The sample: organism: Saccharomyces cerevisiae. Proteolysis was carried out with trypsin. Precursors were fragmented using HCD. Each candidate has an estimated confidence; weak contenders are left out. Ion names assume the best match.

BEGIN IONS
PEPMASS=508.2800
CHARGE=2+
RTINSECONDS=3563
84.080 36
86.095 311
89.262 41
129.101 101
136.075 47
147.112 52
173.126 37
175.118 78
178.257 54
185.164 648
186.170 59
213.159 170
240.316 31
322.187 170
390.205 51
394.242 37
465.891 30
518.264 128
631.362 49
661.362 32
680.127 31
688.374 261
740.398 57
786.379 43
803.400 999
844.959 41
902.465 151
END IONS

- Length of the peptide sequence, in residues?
  It contains 9 residues.

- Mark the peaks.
  175.118 y1 +R
390.205 y3 +NT
518.264 y4 +Q
631.362 y5 +L
688.374 y6 +G
803.400 y7 +N(deam)
902.465 y8 +V
213.159 b2 +IV
740.398 b7
786.379 y7-NH3
185.164 a2
86.095 immonium L/I

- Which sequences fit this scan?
  IVN(deam)GLQNTR (confident, 99%)

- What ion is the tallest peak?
  Peak m/z 803.400 -> y7: the last 7 residues (NGLQNTR), charge 1+.

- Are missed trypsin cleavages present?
  Count: 0.

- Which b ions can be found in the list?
  b2 and b7.